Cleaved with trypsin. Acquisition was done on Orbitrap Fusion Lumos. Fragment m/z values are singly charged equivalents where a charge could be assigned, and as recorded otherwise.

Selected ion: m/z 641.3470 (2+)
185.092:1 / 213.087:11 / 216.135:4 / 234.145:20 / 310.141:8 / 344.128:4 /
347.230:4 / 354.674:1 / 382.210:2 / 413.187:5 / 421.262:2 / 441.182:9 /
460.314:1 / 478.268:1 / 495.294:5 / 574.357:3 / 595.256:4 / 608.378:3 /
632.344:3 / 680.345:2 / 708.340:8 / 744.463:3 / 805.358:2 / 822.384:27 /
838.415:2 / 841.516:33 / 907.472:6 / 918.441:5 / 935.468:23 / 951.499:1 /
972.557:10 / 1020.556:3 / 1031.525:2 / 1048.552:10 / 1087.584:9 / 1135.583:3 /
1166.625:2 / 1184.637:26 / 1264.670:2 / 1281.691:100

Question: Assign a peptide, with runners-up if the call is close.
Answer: PPDMPGINLISK 99%

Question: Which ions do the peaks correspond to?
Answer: 1281.691 [prec], 841.516 [y8], 822.384 [b8], 1184.637 [y11], 935.468 [b9], 234.145 [y2], 213.087 [PD internal], 972.557 [y9], 1048.552 [b10], 1087.584 [y10], 441.182 [b4], 708.340 [b7], 310.141 [b3], 907.472 [a9], 918.441 [b9-17], 413.187 [a4], 495.294 [PGINL internal], 344.128 [PDM internal], 595.256 [b6], 216.135 [y2-18], 347.230 [y3], 608.378 [PGINLI internal], 1020.556 [a10], 744.463 [y7], 632.344 [prec-18(2+)], 1135.583 [b11], 574.357 [y5], 421.262 [y8(2+)], 382.210 [PGIN internal], 1031.525 [b10-17], 1166.625 [y11-18], 805.358 [b8-17], 680.345 [a7], 185.092 [PD-28 internal], 478.268 [y9-17(2+)], 460.314 [y4]

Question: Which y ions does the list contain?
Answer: y2, y3, y4, y5, y7, y8, y9, y10 and y11.

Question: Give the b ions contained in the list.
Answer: b3, b4, b6, b7, b8, b9, b10 and b11.